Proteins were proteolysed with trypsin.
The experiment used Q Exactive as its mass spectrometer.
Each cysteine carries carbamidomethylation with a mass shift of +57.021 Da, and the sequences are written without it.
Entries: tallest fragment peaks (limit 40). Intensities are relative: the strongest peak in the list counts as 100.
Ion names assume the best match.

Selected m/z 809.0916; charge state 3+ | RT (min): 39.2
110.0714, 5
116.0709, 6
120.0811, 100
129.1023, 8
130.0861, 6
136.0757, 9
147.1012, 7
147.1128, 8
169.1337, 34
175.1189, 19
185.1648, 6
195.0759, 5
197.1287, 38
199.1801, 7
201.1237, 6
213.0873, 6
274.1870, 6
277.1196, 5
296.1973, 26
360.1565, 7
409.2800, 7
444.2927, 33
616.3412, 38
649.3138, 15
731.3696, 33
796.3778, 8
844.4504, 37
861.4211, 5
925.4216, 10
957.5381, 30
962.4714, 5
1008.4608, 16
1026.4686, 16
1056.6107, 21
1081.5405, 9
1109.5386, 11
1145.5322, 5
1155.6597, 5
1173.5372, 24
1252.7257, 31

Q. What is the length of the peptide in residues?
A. Peptide length = 21 residues.

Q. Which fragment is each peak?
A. 120.0811 -> immonium F | 169.1337 -> internal PV-CO | 175.1189 -> y1 | 197.1287 -> internal PV | 274.1870 -> y2 | 277.1196 -> internal FE | 296.1973 -> internal PVV | 409.2800 -> internal PVVL | 444.2927 -> y4 | 616.3412 -> y6 | 649.3138 -> b5 | 731.3696 -> y7 | 796.3778 -> b6 | 844.4504 -> y8 | 861.4211 -> b7-CH4SO | 925.4216 -> b7 | 957.5381 -> y9 | 962.4714 -> b8-CH4SO | 1008.4608 -> b8-H2O | 1026.4686 -> b8 | 1056.6107 -> y10 | 1109.5386 -> b9-CH4SO | 1155.6597 -> y11 | 1173.5372 -> b9 | 1252.7257 -> y12

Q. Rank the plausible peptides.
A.
1) RM(+15.99)PTFFETFPVVLIDGDGIVR (confidence 0.99)

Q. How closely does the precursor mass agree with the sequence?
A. Calculated m/z 809.0910 implies an error of +0.7 ppm.

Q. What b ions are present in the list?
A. b5, b6, b7, b8 and b9.

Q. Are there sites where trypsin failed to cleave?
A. 1; cleavage was missed after R1.

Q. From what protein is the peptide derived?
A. Photosystem II CP47 reaction center protein (psbB, A0A0G2QXZ3), residues 358 to 378.